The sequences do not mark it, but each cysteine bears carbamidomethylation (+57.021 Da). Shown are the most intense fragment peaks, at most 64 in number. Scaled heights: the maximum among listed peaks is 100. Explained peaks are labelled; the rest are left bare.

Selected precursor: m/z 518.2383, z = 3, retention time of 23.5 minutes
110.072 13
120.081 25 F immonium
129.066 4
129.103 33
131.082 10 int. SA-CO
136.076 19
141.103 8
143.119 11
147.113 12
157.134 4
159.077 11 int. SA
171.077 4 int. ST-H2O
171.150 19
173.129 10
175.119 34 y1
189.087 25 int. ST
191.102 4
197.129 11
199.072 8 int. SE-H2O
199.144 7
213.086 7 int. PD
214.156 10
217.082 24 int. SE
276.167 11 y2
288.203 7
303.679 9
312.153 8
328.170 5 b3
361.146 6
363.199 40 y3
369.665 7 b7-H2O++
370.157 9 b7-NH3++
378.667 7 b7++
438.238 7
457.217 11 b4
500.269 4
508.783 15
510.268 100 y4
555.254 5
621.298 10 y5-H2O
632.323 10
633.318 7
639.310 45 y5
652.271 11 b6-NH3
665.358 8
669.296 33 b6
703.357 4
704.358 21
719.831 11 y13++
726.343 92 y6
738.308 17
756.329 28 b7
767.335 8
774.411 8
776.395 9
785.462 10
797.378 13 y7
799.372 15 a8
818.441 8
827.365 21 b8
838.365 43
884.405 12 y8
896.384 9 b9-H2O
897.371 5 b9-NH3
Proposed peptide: NGREPDSASEFSTR
Confidence in the match: 99%
Other possibilities: none found
Formula: C62H97N21O26; Calculated mass: 1551.6914 Da; Error: +1.1 ppm; Explained intensity: 63%; Bond coverage: 11 of 13; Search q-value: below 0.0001; Observed mass: 1551.693 Da

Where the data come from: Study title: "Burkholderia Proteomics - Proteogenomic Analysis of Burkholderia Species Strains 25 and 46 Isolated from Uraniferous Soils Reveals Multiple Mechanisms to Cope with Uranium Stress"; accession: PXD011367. The sample analysed here came from Burkholderia sp. H5.7(2011). Conditions of this sample: strain: SRS-46; genome: SAMN08567954; material: cells; treatment: uranyl nitrate; dose: 1000 µM uranium; time: 1 day; medium: 4 M medium with 0.04% yeast extract. Proteolytic enzyme: trypsin. The measurements were made on Q Exactive.